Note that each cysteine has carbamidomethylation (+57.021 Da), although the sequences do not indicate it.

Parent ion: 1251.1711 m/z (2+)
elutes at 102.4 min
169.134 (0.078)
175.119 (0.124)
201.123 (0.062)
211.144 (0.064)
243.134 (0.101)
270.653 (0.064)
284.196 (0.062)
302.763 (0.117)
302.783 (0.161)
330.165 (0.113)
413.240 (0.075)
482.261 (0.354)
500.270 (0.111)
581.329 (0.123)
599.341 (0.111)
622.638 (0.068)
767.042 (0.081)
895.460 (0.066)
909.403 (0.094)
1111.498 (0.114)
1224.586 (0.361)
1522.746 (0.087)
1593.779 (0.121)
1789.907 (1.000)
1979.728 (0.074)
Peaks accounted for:
y1 175.12
y7 909.40
y9 1111.50
y10 1224.59
y13 1522.75
y14 1593.78
y16 1789.91
y16(2+) 895.46
b6 599.34
b6-18 581.33
internal-SL 201.12
internal-IP 211.14
internal-LE 243.13
internal-LGI 284.20
internal-SLE 330.17
internal-LELG 413.24
Assignment: VSLELGIPVANAILTTYNEEQAR, 0.90
Theoretical neutral mass: 2500.3173 Da; Precursor mass error: +4.1 ppm; Matched intensity: 71%; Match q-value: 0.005; Observed mass: 2500.328 Da

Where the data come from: Protein cleavage by trypsin. MS/MS acquired on Q Exactive.